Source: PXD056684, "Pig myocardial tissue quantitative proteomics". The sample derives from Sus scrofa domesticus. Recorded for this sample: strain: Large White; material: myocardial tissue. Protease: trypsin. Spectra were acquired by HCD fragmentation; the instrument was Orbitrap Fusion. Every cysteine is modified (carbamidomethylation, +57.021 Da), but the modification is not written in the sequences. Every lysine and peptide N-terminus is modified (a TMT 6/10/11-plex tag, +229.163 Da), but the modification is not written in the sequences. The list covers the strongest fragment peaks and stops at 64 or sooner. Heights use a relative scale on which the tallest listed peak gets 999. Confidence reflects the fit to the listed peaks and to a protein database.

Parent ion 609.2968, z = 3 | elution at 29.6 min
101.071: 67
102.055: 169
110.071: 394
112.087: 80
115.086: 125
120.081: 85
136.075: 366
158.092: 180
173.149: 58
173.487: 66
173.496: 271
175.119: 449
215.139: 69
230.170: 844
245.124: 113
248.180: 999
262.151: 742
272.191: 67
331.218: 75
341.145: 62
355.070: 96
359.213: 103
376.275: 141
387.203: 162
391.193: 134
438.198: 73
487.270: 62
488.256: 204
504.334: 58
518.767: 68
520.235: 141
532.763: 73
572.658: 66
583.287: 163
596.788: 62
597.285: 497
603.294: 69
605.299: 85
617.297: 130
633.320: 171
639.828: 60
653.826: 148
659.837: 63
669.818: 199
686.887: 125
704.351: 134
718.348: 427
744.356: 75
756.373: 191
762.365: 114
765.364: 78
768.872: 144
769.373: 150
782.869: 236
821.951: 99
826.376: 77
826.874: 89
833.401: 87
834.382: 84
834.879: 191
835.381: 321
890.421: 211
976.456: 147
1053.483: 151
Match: EEERYGAELEESR [firm, 99%]
PTMs: only the fixed ones
Chemical formula: C73[13C]4H121N20[15N]O30
Calculated mass: 1824.8693 Da
Precursor mass error: -0.4 ppm
Bond coverage: 12 of 12
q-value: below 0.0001
Order not shown by the fragments: none
Ion assignments:
tag ion	230.170
y2	262.151
b8^2	597.285
y1	175.119
b10^2	718.348
Y immonium	136.075
b11^2	782.869
y8	890.421
b2	488.256
y11^2	669.818
b4-NH3	756.373
y1-NH3	158.092
y5	633.320
E immonium	102.055
b4^2	387.203
y9	1053.483
b9^2	653.826
b6-NH3	976.456
y4	520.235
y3	391.193
b3	617.297
y6	762.365
y2-NH3	245.124
b1	359.213
y7	833.401
y10^2	605.299
R-NH3 immonium	112.087
a1	331.218
y6-H2O	744.356
b7^2	532.763
precursor-H2O^3	603.294
y10-NH3^2	596.788